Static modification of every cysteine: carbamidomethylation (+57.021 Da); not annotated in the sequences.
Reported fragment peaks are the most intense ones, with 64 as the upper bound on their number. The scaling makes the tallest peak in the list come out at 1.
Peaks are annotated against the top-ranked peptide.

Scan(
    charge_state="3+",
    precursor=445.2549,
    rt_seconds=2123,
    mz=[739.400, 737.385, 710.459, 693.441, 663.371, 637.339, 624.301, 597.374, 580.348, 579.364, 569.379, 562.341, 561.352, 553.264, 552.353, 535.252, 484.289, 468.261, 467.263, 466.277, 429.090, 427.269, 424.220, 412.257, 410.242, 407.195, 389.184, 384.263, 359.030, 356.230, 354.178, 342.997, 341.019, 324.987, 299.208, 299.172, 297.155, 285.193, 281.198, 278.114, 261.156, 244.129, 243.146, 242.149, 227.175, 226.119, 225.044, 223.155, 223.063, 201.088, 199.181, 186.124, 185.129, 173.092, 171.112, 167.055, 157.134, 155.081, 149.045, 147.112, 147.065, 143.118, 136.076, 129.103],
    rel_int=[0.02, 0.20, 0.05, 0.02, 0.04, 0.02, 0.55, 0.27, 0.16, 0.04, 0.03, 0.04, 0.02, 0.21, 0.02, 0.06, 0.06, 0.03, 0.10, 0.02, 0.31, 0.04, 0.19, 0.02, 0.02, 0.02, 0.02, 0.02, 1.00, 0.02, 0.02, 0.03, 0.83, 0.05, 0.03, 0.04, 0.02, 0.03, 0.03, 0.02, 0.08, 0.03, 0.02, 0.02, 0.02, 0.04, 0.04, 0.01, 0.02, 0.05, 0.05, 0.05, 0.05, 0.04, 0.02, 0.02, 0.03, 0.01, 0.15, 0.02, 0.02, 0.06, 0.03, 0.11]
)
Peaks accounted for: 147.11 y1 +K; 261.16 y2 +N; 424.22 y3 +Y; 553.26 y4 +E; 624.30 y5 +A; 737.39 y6 +I; 186.12 b2 +GK; 299.21 b3 +I; 427.27 b4 +Q; 484.29 b5 +G; 597.37 b6 +I; 710.46 b7 +I; 129.10 y1-18; 243.15 y2-18; 244.13 y2-17; 407.20 y3-17; 535.25 y4-18; 281.20 b3-18; 410.24 b4-17; 466.28 b5-18; 467.26 b5-17; 579.36 b6-18; 580.35 b6-17; 569.38 a6; 143.12 internal-GI-28; 157.13 internal-IA-28; 171.11 internal-GI; 173.09 internal-AE-28; 185.13 internal-IA; 199.18 internal-II-28; 201.09 internal-AE; 227.18 internal-II; 242.15 internal-IQ; 278.11 internal-YN; 299.17 internal-IQG; 412.26 internal-IQGI; 136.08 Imm-Y
Peptide candidates:
1. GKIQGIIAEYNK (high, 99%)
Modifications: none | Chemical formula: C60H100N16O18 | Precursor mass error: +2.0 ppm | Matched intensity: 50% | Protein: TBC1 domain family member 9 (TBC1D9, Q6ZT07) | Protein's organism: Homo sapiens | Measured neutral mass: 1332.743 Da | Residues the ladder does not order: G1-K2

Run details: Sample from Homo sapiens. Protease used: trypsin. Fragment ions were generated by HCD.